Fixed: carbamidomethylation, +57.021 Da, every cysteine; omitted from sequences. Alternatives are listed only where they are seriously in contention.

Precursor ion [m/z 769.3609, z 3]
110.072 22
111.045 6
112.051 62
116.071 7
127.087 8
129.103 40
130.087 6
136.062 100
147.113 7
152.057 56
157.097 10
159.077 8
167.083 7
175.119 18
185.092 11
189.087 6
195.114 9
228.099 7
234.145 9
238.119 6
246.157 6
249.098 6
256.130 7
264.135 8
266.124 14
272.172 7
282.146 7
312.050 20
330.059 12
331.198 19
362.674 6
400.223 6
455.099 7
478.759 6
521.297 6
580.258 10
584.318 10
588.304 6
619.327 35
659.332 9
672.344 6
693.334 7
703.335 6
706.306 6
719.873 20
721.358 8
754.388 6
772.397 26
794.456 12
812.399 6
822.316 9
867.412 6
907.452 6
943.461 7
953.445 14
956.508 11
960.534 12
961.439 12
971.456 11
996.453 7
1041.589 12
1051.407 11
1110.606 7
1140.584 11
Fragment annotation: 129.103 (y(1)-H2O), 130.087 (y(1)-NH3), 147.113 (y(1)), 157.097 (y(3)-H2O++), 234.145 (y(2)), 331.198 (y(3)), 478.759 (y(9)++), 588.304 (y(5)), 619.327 (y(12)++), 659.332 (y(6)), 822.316 (b(8)-H2O), 956.508 (y(9)), 971.456 (b(11)-H3PO4), 1051.407 (b(11)-H2O), 1140.584 (y(11))
Peptide: ARAES(+79.97)SASAASPPSPTVAQEPSK - 0.30; alternatively ARAESS(+79.97)ASAASPPSPTVAQEPSK - 0.30; alternatively ARAESSASAAS(+79.97)PPSPTVAQEPSK - 0.15; alternatively ARAESSAS(+79.97)AASPPSPTVAQEPSK - 0.10
Localization is not certain.

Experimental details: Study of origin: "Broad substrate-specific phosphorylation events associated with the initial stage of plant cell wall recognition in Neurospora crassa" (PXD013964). The origin of the sample is Neurospora crassa. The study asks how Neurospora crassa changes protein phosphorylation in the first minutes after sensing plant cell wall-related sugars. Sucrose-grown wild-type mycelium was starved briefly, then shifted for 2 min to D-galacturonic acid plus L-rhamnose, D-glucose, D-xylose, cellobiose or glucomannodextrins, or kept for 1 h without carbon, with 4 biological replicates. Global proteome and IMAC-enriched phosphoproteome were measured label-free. Conditions of this sample: strain: FGSC 2489; genotype: wild type; medium: Vogel's salts, pre-grown on 2% sucrose; treatment: D-glucose; dose: 2 mM; time: 2 minute; extract: IMAC phosphopeptide enrichment. Protein digestion was performed with trypsin. Instrument of acquisition: Q Exactive.